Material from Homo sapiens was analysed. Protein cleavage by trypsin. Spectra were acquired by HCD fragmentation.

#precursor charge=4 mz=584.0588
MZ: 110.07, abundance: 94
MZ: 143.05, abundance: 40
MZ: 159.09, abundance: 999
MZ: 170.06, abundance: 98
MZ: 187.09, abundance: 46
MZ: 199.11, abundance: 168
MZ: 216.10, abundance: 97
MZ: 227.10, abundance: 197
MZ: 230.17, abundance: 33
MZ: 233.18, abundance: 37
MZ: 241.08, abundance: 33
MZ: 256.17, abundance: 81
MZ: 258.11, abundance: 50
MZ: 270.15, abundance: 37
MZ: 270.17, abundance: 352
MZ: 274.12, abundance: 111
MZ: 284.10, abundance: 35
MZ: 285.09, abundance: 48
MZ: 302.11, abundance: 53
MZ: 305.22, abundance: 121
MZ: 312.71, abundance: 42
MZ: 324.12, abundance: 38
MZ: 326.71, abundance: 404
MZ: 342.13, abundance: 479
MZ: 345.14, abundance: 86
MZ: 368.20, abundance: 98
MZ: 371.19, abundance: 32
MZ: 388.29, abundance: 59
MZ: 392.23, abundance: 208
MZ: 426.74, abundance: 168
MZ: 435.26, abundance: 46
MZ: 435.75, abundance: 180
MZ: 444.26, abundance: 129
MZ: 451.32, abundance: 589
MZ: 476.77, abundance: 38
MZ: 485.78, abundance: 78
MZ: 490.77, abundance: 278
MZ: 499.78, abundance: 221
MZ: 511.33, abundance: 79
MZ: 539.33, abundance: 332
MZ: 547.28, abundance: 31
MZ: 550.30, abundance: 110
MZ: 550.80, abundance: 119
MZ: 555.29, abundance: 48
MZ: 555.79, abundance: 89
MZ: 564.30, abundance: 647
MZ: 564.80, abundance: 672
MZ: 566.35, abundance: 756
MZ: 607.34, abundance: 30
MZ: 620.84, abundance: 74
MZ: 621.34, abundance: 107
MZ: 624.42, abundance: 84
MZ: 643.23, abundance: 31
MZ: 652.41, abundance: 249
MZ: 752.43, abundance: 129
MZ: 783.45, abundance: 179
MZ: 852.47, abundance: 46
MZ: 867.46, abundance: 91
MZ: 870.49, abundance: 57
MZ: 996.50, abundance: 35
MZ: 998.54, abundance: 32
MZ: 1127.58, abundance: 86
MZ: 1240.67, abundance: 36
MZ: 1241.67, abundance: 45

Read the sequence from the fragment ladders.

Neutral precursor mass: 2332.206 Da, from m/z 584.0588 at charge 4+.

y series, C-terminal residue first, counted from water plus a proton (19.018):
y1 451.32: +432.30 = K(+304.21)
y2 566.35: +115.03 = D
y3 752.43: +186.08 = W
y4 867.46: +115.03 = D
y5 996.50: +129.04 = E
The gap from the last y ion to the whole peptide (MH+) is 1336.71, which corresponds to an unresolved gap

Take a proton (1.007) as the start and read the b series from the N-terminus:
b2 539.33: +538.32 = a gap consistent with A + Y, or F + S, or H + P, after taking off the terminal +304.21
b3 652.41: +113.08 = L/I
b4 783.45: +131.04 = M
b5 870.49: +87.04 = S
b6 998.54: +128.05 = Q
b7 1127.58: +129.04 = E
b8 1240.67: +113.09 = L/I

From b 1240.67, y 996.50 and the neutral mass: 97.05 = P

Putting the steps together: (538.32 Da)LMSQELPEDWDK[+304.2071]. This is not a full sequence. Any L could be I.

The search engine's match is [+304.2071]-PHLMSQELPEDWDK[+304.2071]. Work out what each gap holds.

[+304.2071]-PH accounts for the 538.32 gap (calc. 538.319).
Its calculated mass is 2332.202 Da, and the precursor gives 2332.206.

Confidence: confident, 99%
Explained peaks: [(451.32, "y1 +K[+304.2071]"), (566.35, "y2 +D"), (752.43, "y3 +W"), (867.46, "y4 +D"), (996.50, "y5 +E"), (547.28, "y6(2+) +P"), (539.33, "b2 +[+304.2071]-PH"), (270.17, "b2(2+)"), (652.41, "b3 +L"), (326.71, "b3(2+)"), (783.45, "b4 +M"), (392.23, "b4(2+)"), (870.49, "b5 +S"), (435.75, "b5(2+)"), (998.54, "b6 +Q"), (499.78, "b6(2+)"), (1127.58, "b7 +E"), (564.30, "b7(2+)"), (1240.67, "b8 +L"), (620.84, "b8(2+)"), (368.20, "y3-NH3(2+)"), (852.47, "b5-H2O"), (426.74, "b5-H2O(2+)"), (490.77, "b6-H2O(2+)"), (555.29, "b7-H2O(2+)"), (555.79, "b7-NH3(2+)"), (511.33, "a2"), (624.42, "a3"), (199.11, "internal PE-CO"), (216.10, "internal SQ"), (227.10, "internal PE"), (258.11, "internal QE"), (274.12, "internal DW-CO"), (302.11, "internal DW"), (324.12, "internal PED-H2O"), (342.13, "internal PED"), (345.14, "internal SQE"), (371.19, "internal QEL"), (643.23, "internal PEDWD"), (110.07, "imm. H"), (159.09, "imm. W"), (305.22, "tag ion"), (564.80, "b7(2+) 13C"), (621.34, "b8(2+) 13C"), (1241.67, "b8 13C")]